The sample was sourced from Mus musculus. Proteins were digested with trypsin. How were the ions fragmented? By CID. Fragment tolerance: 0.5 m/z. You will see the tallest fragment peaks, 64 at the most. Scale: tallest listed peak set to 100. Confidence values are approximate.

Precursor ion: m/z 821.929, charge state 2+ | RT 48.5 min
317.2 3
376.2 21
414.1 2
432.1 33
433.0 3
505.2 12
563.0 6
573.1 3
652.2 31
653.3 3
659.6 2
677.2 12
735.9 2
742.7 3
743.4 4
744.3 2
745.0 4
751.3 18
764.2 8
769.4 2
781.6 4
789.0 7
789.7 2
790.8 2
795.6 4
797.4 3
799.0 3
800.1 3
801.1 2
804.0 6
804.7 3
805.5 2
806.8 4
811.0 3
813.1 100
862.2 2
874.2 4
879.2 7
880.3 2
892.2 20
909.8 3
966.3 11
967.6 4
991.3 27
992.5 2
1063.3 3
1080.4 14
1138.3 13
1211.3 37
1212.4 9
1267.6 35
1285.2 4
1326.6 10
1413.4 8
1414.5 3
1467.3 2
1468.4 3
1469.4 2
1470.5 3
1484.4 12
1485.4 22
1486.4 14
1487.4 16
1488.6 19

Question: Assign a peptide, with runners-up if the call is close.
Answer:
1. (tmt)-SDMNSQVFEK(tmt): confident, 99%

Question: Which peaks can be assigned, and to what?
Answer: 813.1 [precursor-18^2+], 1211.3 [y8], 1267.6 [b9], 432.1 [b2], 652.2 [y3], 991.3 [b7], 376.2 [y1], 892.2 [b6], 751.3 [y4], 1080.4 [y7], 1138.3 [b8], 505.2 [y2], 677.2 [b4], 966.3 [y6], 1326.6 [y9], 1212.4 [y8 iso1], 764.2 [b5], 563.0 [b3], 874.2 [b6-18], 433.0 [b2 iso1], 1063.3 [y7-17], 653.3 [y3 iso1], 414.1 [b2-18]

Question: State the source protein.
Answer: Transport and Golgi organization protein 1 homolog (Mia3, Q8BI84), residues 732 to 741.